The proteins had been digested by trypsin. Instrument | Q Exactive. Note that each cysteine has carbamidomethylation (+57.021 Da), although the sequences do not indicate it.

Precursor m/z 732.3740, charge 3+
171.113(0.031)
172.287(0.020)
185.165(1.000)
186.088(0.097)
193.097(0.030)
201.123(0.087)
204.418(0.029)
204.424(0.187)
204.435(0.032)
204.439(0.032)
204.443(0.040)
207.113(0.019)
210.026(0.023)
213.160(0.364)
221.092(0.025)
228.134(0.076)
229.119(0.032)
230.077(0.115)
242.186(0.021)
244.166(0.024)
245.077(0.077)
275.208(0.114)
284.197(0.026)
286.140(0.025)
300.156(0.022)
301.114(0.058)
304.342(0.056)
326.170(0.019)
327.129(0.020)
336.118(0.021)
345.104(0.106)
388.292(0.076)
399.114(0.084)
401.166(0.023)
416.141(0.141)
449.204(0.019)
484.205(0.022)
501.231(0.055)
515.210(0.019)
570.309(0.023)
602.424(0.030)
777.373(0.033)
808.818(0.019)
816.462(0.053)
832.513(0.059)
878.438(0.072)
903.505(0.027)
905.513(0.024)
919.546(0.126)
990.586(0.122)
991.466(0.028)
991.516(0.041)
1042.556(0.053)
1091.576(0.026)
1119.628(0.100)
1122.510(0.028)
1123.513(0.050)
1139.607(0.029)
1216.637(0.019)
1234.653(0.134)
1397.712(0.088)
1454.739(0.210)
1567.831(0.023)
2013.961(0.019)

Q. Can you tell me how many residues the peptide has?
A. Residues: 20.

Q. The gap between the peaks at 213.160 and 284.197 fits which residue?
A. The gap comes to 71.037. The residue that fits is alanine (A), residue mass 71.037.

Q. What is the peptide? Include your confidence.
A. IVANDDLGYDEASTETLLKK
Match probability: 99%
Close rivals: n/a

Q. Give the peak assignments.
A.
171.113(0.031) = int(VA)
172.287(0.020) = none
185.165(1.000) = a2
186.088(0.097) = int(AN)
193.097(0.030) = int(GY-CO)
201.123(0.087) = int(DL-CO)
204.418(0.029) = none
204.424(0.187) = none
204.435(0.032) = none
204.439(0.032) = none
204.443(0.040) = none
207.113(0.019) = none
210.026(0.023) = none
213.160(0.364) = b2
221.092(0.025) = int(GY)
228.134(0.076) = none
229.119(0.032) = int(DL)
230.077(0.115) = int(ND)
242.186(0.021) = int(LK)
244.166(0.024) = none
245.077(0.077) = int(DE)
275.208(0.114) = y2
284.197(0.026) = b3
286.140(0.025) = int(DLG)
300.156(0.022) = none
301.114(0.058) = int(AND)
304.342(0.056) = none
326.170(0.019) = none
327.129(0.020) = none
336.118(0.021) = int(GYD)
345.104(0.106) = int(NDD)
388.292(0.076) = y3
399.114(0.084) = none
401.166(0.023) = int(DDLG)
416.141(0.141) = int(ANDD)
449.204(0.019) = int(DLGY)
484.205(0.022) = none
501.231(0.055) = none
515.210(0.019) = none
570.309(0.023) = none
602.424(0.030) = y5
777.373(0.033) = none
808.818(0.019) = none
816.462(0.053) = none
832.513(0.059) = y7
878.438(0.072) = none
903.505(0.027) = none
905.513(0.024) = none
919.546(0.126) = y8
990.586(0.122) = y9
991.466(0.028) = none
991.516(0.041) = none
1042.556(0.053) = none
1091.576(0.026) = none
1119.628(0.100) = y10
1122.510(0.028) = none
1123.513(0.050) = none
1139.607(0.029) = none
1216.637(0.019) = y11-H2O
1234.653(0.134) = y11
1397.712(0.088) = y12
1454.739(0.210) = y13
1567.831(0.023) = y14
2013.961(0.019) = none